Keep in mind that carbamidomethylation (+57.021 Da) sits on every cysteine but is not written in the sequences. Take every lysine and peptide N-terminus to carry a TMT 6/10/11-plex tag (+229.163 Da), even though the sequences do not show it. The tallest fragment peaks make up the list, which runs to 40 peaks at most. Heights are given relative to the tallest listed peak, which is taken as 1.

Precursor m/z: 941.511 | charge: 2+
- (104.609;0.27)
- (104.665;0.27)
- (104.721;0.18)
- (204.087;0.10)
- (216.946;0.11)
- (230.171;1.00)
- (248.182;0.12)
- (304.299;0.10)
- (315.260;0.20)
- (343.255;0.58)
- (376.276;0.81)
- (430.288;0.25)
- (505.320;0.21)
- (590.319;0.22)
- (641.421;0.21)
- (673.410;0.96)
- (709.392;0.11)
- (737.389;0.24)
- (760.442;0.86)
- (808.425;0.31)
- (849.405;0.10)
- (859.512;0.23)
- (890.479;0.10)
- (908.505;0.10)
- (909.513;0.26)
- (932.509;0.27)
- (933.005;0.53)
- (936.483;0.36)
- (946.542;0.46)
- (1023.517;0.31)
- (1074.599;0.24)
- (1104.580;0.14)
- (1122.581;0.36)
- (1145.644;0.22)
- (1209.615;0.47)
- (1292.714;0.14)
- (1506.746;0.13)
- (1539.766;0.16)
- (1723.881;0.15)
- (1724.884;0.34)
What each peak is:
cleaved tag	230.17
y4+	673.41
y5+	760.44
y1+	376.28
b1+	343.26
precursor-NH3++	933.01
b9+	1209.62
y7+	946.54
b6+	936.48
b8+	1122.58
b5+	808.43
b7+	1023.52
precursor-H2O++	932.51
b2+	430.29
y8+	1074.60
b4+	737.39
y6+	859.51
b3+	590.32
y9+	1145.64
y2+	505.32
a1+	315.26
y12+	1539.77
b8-H2O+	1104.58
y10+	1292.71
b12+	1506.75
a4+	709.39
Call: LSCFAQSVSPAEK - confident
Modifications: only the fixed ones; Molecular formula: C77[13C]8H138N18[15N]2O25S; Calculated monoisotopic mass: 1881.0072 Da; Backbone bonds with an ion: 11 of 12; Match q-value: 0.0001; Protein's organism: Rattus norvegicus; Precursor neutral mass: 1881.007 Da

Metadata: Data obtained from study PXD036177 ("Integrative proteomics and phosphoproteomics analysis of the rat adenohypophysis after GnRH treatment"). Organism(s): Rattus norvegicus. Sample conditions: material: adenohypophysis; multiplexed conditions: negative control and GnRH (gonadorelin) treated. Peptides were produced with trypsin as the protease. The spectra come from Q Exactive HF, and fragmentation was by HCD.